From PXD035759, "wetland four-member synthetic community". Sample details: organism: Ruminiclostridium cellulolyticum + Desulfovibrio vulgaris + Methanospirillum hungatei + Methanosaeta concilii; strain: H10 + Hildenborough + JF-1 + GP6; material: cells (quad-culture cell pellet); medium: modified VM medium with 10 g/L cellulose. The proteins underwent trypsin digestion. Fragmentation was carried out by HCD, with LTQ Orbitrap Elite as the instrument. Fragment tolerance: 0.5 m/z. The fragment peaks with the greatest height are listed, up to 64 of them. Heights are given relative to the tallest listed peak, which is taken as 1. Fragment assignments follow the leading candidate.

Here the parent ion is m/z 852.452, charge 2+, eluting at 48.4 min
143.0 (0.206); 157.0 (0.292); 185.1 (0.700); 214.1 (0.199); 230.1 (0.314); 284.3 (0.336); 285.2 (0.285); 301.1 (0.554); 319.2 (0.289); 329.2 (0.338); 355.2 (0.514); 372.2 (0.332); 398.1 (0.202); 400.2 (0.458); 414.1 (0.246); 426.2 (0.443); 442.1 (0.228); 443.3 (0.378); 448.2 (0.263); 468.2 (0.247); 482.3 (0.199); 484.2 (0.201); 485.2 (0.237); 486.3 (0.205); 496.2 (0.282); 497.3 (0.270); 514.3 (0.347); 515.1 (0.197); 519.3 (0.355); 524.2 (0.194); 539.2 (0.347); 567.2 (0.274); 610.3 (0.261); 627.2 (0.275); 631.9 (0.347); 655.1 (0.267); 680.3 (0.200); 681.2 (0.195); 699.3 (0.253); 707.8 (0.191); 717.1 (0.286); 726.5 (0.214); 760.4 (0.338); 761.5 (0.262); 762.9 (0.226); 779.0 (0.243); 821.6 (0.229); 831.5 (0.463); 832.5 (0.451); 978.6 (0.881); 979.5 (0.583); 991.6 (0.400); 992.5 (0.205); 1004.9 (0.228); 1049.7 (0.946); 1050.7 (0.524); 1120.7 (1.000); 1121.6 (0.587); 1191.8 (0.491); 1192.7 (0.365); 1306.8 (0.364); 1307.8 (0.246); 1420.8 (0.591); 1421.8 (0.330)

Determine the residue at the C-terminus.
It is lysine (K).

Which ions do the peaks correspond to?
ion	m/z
y3 +TAK	319.2
y5 +AE	519.3
y7 +QL	760.4
y8 +A	831.5
y9 +F	978.6
y10 +A	1049.7
y11 +A	1120.7
y12 +A	1191.8
y13 +D	1306.8
y14 +N	1420.8
b2 +LA	185.1
b3 +V	284.3
b8	726.5
b5-NH3	496.2
y9 isotope	979.5
y10 isotope	1050.7
y11 isotope	1121.6
y12 isotope	1192.7
y13 isotope	1307.8
y14 isotope	1421.8

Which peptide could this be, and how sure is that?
{"LAVNDAAAFAQLAETAK": 0.99}

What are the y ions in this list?
y3, y5, y7, y8, y9, y10, y11, y12, y13 and y14.